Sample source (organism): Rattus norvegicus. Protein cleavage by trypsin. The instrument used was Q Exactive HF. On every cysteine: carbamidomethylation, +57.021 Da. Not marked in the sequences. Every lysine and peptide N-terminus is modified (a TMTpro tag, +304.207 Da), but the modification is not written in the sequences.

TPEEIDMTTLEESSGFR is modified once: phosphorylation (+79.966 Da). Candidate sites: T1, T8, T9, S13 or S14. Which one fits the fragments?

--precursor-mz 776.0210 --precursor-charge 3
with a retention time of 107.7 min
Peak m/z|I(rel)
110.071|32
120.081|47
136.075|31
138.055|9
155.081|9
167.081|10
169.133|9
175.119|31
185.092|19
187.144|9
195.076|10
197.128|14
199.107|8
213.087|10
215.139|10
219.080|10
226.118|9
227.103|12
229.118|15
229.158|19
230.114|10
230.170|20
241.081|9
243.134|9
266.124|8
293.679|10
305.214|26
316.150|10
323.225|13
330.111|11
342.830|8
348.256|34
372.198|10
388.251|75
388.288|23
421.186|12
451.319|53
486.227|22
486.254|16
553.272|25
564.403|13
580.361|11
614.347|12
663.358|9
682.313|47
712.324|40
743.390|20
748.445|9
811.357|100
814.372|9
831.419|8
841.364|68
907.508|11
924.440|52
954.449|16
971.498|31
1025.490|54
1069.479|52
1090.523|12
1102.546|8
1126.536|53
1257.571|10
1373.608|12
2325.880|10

Site = T1; peptide = T[+79.9663]PEEIDMTTLEESSGFR. A fit to b4 at 841.364, b6 at 1069.479 and y10 at 1126.536 is obtained with T1 and not with T8. A modification at T1 accounts for b4 at 841.364, y9 at 1025.490 and y10 at 1126.536, whereas one at T9 does not. T1 fits y7 at 811.357, b4 at 841.364 and y9 at 1025.490; the alternative, S13, fails to.

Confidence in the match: high
Peak identities: 811.357 = y7 | 841.364 = b4 | 1025.490 = y9 | 1126.536 = y10 | 924.440 = y8 | 1069.479 = b6 | 682.313 = y6 | 120.081 = imm(F) | 712.324 = b3 | 175.119 = y1 | 971.498 = b6-H3PO4 | 305.214 = tag ion | 553.272 = y5 | 486.227 = b1 | 743.390 = b4-H3PO4 | 954.449 = b5 | 229.118 = internal ID | 197.128 = internal TL-H2O | 614.347 = b3-H3PO4 | 227.103 = internal PE | 215.139 = internal TL | 1257.571 = y11 | 187.144 = internal TL-CO | 243.134 = internal EI | 1102.546 = b7-H3PO4 | 199.107 = internal PE-CO